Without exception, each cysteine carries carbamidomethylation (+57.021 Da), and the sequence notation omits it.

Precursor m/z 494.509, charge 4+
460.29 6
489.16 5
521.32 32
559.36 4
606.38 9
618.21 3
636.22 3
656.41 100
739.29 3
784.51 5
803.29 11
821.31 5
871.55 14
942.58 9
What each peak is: y6 at 656.41, y10^2 at 521.32, y8 at 871.55, b7-18 at 803.29, y9 at 942.58, y12^2 at 606.38, y4 at 460.29, b7 at 821.31, b4-18 at 489.16, y7 at 784.51, y5 at 559.36, b5-18 at 618.21, b5 at 636.22
Assignment: ETM[Oxidation]EEQGLVASKPVAITR 99%
Modified residues: oxidation on M3
Molecular formula: C83H143N23O30S
Calculated monoisotopic mass: 1974.0092 Da
Intensity explained: 98%
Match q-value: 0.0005

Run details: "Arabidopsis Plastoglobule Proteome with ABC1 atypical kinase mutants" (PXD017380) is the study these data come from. In terms of species, the sample is from Arabidopsis thaliana. Experimental condition: strain: Col-0; time: 2.5 weeks growth; medium: soil, 16 hour photoperiod. Digestion of the proteins employed trypsin. Instrument: Q Exactive.